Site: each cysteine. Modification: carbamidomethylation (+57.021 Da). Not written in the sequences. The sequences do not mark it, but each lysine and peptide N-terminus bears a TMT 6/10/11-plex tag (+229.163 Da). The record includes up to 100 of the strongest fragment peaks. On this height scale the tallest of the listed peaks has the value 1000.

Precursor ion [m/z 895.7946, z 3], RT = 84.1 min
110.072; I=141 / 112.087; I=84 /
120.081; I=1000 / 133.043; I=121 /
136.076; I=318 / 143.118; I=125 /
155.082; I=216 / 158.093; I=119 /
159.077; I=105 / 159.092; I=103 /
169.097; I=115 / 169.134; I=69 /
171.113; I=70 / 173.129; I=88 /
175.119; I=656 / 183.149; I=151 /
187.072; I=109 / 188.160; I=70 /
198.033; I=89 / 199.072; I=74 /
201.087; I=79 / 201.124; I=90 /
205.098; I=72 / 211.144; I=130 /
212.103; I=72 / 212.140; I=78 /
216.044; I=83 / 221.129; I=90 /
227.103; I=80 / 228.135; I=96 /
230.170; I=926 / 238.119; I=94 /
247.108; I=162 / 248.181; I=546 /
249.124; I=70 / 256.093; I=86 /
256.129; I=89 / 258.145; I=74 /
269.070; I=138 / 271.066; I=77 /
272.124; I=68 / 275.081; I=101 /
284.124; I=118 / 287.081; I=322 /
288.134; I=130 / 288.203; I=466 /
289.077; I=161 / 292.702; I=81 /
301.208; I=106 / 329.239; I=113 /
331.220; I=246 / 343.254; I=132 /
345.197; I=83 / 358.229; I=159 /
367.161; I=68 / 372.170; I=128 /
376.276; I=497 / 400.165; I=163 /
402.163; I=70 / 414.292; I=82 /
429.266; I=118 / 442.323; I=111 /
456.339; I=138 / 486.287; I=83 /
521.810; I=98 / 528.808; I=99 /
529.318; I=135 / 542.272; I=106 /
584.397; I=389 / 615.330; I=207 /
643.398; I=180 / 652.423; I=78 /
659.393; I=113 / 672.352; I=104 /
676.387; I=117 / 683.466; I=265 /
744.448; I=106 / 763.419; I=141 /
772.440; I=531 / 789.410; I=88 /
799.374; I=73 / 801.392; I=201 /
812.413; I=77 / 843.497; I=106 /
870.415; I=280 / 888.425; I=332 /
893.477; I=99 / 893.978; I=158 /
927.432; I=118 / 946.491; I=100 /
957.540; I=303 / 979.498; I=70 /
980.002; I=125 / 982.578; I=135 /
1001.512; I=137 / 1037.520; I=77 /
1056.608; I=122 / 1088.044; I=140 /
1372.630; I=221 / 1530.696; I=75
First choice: LLQVCNVVGTPGSGFGAAGEGYFR [99%]
Mods: only the fixed ones; Molecular formula: C117[13C]4H186N31[15N]O35S; Precursor error: +1.3 ppm; Matched intensity: 35%; Backbone bonds with an ion: 14 of 23; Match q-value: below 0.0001; Stretches of unproven order: G9-T10, P11-F15, A18-E20, G21-F23
Ions assigned:
mz,ion
112.087,immonium R-NH3
120.081,immonium F
133.043,immonium C(cam)
136.076,immonium Y
158.093,y1-NH3
175.119,y1
230.170,whole tag
238.119,internal GTP-H2O
256.129,internal GTP
258.145,internal VGT
343.254,b1
456.339,b2
542.272,y4
584.397,b3
683.466,b4
799.374,y7
843.497,b5
870.415,y8
927.432,y9
957.540,b6
1056.608,b7
1372.630,y14
1530.696,y16

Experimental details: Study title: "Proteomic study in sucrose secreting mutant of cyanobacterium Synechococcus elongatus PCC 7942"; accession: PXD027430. Sampled organism(s): Synechococcus elongatus PCC 7942 = FACHB-805. Conditions of this sample: strain: PCC 7942. Digestion: trypsin. Acquisition instrument: Q Exactive HF.